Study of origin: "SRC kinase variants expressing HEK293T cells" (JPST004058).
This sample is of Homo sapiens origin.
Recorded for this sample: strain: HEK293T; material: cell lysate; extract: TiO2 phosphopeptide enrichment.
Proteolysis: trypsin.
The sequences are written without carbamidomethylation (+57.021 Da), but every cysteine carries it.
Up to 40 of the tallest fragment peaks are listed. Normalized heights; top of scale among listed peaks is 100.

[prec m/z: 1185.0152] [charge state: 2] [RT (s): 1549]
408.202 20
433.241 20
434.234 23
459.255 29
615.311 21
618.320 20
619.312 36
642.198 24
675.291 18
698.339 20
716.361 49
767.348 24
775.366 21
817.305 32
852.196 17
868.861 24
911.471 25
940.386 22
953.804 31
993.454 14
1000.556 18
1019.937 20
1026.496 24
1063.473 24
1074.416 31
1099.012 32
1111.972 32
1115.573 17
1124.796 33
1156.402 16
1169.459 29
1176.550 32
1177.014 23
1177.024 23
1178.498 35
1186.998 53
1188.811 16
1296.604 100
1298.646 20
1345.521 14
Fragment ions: y4 (433.24); y12 (1296.60); b6 (615.31); b7 (716.36); y15-H2O(2+) (868.86); b7-H2O (698.34)
ID: SSAQLQTNY[Phospho]PSSDNSLYTNAK
Est. probability: 25%
Other candidates: SSAQLQT[Phospho]NYPSSDNSLYTNAK - 15%; S[Phospho]SAQLQTNYPSSDNSLYTNAK - 5%; something else - 55%